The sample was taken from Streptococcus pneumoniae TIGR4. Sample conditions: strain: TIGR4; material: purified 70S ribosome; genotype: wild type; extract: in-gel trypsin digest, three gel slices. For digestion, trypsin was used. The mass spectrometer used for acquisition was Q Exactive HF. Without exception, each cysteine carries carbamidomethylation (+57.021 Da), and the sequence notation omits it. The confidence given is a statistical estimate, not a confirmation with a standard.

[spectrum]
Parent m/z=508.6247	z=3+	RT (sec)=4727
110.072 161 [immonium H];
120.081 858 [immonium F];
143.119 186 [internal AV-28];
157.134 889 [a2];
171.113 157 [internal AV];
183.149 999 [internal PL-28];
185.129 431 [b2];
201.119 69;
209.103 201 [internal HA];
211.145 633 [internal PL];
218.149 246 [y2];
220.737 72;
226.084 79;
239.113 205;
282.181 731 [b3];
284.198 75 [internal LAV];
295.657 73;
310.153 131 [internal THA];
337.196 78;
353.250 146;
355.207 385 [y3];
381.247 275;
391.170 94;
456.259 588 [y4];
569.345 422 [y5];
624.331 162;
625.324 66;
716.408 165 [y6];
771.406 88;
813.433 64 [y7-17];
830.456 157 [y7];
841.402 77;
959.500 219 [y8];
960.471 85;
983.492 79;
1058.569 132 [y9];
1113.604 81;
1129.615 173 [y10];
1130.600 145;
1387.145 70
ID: LAPLAVENFLTHAK
Confidence: firm, 99%
Next best: n/a
Elemental formula: C71H114N18O19; Calculated monoisotopic mass: 1522.8508 Da; Precursor error: +1.0 ppm; Intensity explained: 80%; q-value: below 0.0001; Precursor neutral mass: 1522.852 Da